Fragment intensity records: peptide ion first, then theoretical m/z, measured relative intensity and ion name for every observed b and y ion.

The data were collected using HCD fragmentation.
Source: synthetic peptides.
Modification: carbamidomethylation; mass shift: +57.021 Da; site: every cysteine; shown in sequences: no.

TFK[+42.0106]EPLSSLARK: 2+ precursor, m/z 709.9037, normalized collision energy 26
871.536|100% y8;585.846|48% y10(2+);1000.579|39% y9;
419.229|30% b3;548.271|21% b4;1170.684|20% y10;
659.380|10% y11(2+);661.399|9% y6;249.123|6% b2;
436.272|6% y8(2+);147.113|5% y1;574.367|5% y5;
774.483|3% y7;374.251|2% y3;487.335|1% y4;
636.851|1% b11(2+);845.440|1% b7;1272.695|1% b11

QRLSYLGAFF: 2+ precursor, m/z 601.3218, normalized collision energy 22
889.489|100% b8;313.155|52% y2;445.248|31% b8(2+);
1036.557|27% b9;518.782|22% b9(2+);166.086|21% y1;
761.430|16% b6;818.452|10% b7;648.346|5% b5;
441.213|4% y4;409.730|3% b7(2+);554.297|3% y5;
384.192|2% y3;485.283|2% b4;285.167|1% b2;
917.477|1% y8

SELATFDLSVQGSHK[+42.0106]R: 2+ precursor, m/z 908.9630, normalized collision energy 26
940.496|100% y8;1168.607|71% y10;626.337|65% y5;
330.166|52% b3;853.464|35% y7;1053.580|34% y9;
1416.723|33% y12;754.395|28% y6;1315.675|26% y11;
800.926|25% y14(2+);217.082|24% b2;482.283|24% y3;
764.346|23% b7;744.384|22% y13(2+);502.251|20% b5

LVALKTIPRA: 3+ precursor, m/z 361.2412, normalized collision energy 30
557.341|100% y5;343.209|61% y3;685.436|46% y6;
456.293|25% y4;435.282|19% y8(2+);399.763|15% y7(2+);
484.816|14% y9(2+);213.160|12% b2;798.520|9% y7;
284.197|6% b3;626.424|5% b6;869.557|2% y8

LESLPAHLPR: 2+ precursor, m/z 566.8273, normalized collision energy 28
690.405|100% y6;890.521|34% y8;330.166|30% b3;
345.706|26% y6(2+);243.134|25% b2;445.764|18% y8(2+);
510.285|13% y9(2+);272.172|9% y2;1019.563|8% y9;
402.248|7% y7(2+);385.256|5% y3;522.315|5% y4;
593.352|5% y5;803.489|5% y7;175.119|3% y1;
443.250|3% b4;748.399|3% b7;861.483|3% b8

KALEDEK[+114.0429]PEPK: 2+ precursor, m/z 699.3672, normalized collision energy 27
1154.569|100% b9;244.166|99% y2;1198.595|48% y9;
1269.632|46% y10;470.261|42% y4;928.473|41% b7;
1085.511|39% y8;956.468|32% y7;841.441|27% y6;
557.293|17% b5;712.399|16% y5;686.336|14% b6;
200.139|13% b2;442.266|13% b4;313.223|12% b3;
635.320|12% y10(2+);599.801|11% y9(2+);626.314|5% b10(2+);
147.113|4% y1

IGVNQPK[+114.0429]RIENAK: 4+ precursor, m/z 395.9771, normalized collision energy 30
535.309|100% y8(2+);656.360|51% y10(2+);599.339|20% y9(2+);
147.113|11% y1;1069.611|11% y8;332.193|7% y3;
171.113|6% b2;218.150|6% y2;365.714|6% y6(2+);
486.783|5% y7(2+);357.209|4% y8(3+);384.224|4% b4;
461.235|4% y4;705.894|4% y11(2+);270.181|3% b3;
470.932|3% y11(3+);574.320|3% y5;730.421|2% y6;
399.895|1% y9(3+);437.909|1% y10(3+);512.283|1% b5